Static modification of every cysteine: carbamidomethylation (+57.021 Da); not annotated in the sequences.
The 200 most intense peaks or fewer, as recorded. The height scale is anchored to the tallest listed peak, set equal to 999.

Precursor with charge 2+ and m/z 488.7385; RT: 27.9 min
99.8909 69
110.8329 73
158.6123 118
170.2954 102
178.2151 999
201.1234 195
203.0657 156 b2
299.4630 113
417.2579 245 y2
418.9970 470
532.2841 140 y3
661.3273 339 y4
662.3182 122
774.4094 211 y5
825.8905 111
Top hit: SDLEDK(+114.04)R
Confidence: 99%
Calculated mass: 975.4621 Da; Explained intensity: 32%; Bond coverage: 4 of 6; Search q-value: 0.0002; Protein: Ras-related protein Ral-A (RALA, P11233); Residues: 129-135; Taxon: Homo sapiens; Observed mass: 975.462 Da

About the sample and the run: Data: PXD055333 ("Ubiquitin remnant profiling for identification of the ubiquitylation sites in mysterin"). This one is from Homo sapiens. Experimental condition: strain: HEK293T; material: cells; genotype: mysterin RING finger and RZ finger mutant (H4014N/H4509A) overexpression; extract: K-ε-GG ubiquitin remnant peptide enrichment. Proteins were digested with trypsin. Mass spectrometer Orbitrap Fusion Lumos, fragmentation HCD.